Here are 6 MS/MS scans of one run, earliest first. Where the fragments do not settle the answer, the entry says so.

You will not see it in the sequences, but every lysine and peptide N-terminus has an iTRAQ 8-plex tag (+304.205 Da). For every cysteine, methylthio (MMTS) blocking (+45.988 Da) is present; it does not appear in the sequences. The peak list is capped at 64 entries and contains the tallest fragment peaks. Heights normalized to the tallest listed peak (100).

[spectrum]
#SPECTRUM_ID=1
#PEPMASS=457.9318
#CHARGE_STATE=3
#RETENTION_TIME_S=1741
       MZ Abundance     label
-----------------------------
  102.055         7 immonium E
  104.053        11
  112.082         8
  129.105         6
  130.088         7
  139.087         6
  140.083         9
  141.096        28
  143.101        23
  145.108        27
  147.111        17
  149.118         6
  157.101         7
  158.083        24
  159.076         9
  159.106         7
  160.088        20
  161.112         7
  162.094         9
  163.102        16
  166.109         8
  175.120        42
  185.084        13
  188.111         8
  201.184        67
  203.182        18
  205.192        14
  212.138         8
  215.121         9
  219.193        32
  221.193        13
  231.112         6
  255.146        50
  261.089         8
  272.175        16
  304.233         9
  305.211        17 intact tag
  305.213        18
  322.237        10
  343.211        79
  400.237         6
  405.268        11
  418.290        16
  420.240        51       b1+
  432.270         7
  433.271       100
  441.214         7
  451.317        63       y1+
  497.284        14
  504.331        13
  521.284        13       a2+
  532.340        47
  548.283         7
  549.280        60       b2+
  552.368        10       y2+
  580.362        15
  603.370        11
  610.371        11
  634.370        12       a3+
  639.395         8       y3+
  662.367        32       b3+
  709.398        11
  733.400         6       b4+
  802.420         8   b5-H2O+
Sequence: DELASTK
Estimated probability: 0.80
Alternative assignments: other (0.20)

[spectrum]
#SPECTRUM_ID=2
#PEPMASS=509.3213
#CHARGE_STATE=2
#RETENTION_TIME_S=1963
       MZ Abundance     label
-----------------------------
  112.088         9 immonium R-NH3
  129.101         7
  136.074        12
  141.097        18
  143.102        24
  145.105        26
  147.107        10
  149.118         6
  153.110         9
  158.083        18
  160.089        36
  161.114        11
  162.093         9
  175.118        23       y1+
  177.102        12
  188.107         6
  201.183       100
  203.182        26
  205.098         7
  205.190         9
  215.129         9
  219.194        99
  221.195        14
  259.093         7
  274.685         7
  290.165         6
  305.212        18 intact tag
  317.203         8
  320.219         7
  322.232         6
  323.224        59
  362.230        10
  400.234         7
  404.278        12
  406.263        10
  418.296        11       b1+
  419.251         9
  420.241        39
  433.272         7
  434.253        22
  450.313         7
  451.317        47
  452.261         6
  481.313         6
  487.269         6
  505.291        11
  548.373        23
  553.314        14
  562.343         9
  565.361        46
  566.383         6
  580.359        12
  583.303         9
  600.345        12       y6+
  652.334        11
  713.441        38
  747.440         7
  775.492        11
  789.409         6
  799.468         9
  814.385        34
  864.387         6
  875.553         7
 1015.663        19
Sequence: LLSPGAR
Estimated probability: 0.60
Alternative assignments: other (0.40)

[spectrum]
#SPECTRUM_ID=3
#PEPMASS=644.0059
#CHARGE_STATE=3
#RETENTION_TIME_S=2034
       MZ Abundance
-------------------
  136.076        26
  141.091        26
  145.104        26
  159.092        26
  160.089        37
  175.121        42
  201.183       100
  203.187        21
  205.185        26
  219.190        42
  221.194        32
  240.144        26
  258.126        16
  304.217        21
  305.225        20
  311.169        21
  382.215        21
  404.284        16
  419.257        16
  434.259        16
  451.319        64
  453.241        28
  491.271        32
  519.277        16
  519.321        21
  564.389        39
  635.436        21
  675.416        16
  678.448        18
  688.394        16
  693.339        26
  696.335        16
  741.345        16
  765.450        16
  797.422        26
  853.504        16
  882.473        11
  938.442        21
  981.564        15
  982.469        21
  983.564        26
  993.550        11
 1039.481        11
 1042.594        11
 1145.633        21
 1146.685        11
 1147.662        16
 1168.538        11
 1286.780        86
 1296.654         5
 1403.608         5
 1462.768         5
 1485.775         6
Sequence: none found

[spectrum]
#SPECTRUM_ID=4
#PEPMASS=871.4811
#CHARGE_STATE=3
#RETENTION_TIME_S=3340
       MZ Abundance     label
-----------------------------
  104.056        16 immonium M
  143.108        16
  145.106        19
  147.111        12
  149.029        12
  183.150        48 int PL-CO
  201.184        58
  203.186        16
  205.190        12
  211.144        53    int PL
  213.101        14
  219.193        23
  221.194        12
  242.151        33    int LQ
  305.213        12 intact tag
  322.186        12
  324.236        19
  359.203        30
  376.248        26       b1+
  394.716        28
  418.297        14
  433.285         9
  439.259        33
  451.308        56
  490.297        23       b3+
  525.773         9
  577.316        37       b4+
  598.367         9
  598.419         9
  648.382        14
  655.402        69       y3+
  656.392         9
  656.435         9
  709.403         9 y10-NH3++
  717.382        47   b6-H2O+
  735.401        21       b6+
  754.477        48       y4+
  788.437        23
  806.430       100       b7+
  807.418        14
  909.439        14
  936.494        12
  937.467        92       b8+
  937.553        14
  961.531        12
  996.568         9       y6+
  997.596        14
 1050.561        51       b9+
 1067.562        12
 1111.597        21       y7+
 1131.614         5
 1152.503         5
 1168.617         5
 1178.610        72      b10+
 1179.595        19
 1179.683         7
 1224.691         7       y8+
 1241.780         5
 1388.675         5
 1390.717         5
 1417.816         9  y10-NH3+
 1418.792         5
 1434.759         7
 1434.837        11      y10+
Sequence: AGGSASAMLQPLLDNQVGFK
Estimated probability: 0.99
Alternative assignments: none
PTMs: only the fixed ones | Formula: C101[13C]14H190N30[15N]2O34S | Precursor mass error: -1.5 ppm | Share of listed intensity explained: 56% | Organism: Homo sapiens

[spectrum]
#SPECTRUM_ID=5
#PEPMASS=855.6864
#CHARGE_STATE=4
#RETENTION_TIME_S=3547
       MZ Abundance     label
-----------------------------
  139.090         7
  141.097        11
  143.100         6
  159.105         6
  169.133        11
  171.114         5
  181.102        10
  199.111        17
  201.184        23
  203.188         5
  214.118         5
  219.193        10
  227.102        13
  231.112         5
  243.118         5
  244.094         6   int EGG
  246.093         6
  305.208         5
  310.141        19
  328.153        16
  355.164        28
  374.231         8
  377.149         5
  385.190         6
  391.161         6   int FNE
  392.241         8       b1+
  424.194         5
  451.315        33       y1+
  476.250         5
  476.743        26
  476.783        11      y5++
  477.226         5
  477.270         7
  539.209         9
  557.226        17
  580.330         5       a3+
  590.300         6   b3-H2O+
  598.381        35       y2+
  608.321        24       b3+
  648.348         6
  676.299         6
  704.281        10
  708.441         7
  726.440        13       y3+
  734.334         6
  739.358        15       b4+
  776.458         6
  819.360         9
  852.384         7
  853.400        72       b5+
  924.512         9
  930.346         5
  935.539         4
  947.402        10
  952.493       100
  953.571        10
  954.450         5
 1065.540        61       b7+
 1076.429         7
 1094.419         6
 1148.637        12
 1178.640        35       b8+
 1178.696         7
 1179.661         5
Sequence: SSEMNVLIPTEGGDFNEFPVPEQFK
Estimated probability: 0.90
Alternative assignments: none
PTMs: only the fixed ones | Formula: C140[13C]14H235N35[15N]2O48S | Precursor mass error: -1.5 ppm | Share of listed intensity explained: 38% | Organism: Homo sapiens

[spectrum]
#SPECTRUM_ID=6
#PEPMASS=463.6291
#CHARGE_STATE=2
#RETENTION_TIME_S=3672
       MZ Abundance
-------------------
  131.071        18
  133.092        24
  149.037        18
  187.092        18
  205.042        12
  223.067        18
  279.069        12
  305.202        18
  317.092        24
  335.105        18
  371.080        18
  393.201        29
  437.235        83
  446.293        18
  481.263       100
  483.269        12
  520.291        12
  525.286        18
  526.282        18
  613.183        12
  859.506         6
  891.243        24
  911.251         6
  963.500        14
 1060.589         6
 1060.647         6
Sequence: unknown

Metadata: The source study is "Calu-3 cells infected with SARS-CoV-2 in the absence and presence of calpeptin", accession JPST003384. The sample derives from Homo sapiens. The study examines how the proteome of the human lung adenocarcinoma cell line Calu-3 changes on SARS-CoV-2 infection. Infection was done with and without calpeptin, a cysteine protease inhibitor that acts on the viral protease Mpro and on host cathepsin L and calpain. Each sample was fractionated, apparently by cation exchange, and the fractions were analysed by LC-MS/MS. Experimental condition: strain: Calu-3; material: cells. The proteins were cleaved with trypsin. Spectra from TripleTOF 5600.